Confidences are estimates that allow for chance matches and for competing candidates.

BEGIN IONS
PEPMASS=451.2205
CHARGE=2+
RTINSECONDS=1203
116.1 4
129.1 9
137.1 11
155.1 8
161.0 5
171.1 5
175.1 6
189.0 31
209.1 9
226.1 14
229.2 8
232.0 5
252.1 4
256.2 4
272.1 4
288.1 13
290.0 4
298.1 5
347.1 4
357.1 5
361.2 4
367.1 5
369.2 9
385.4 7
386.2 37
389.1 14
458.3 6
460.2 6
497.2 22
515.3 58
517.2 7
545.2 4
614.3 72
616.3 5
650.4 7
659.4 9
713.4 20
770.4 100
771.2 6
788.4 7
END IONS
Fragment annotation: 155.1 [y_1], 226.1 [y_2], 386.2 [y_3], 515.3 [y_4], 614.3 [y_5], 713.4 [y_6], 770.4 [y_7], 189.0 [b_2], 288.1 [b_3], 137.1 [y_1-H2O], 209.1 [y_2-NH3], 497.2 [y_4-H2O], 171.1 [b_2-H2O], 161.0 [a_2], 369.2 [b_4-H2O or y_3-NH3]
Sequence: MGVVEC[Carbamidomethyl]AK[Label:13C(6)15N(2)]
Estimated probability: 99%
Molecular formula: C30[13C]6H64N8[15N]2O12S2
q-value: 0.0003
Precursor neutral mass: 900.426 Da
Residues the ladder does not order: none

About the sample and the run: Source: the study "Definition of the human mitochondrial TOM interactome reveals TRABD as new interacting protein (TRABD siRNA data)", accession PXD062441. The analysed material came from Homo sapiens. The peptides result from digestion with trypsin. Tandem mass spectra were obtained on Orbitrap Ascend by means of HCD fragmentation. Fragment m/z values are accurate only to about 0.5.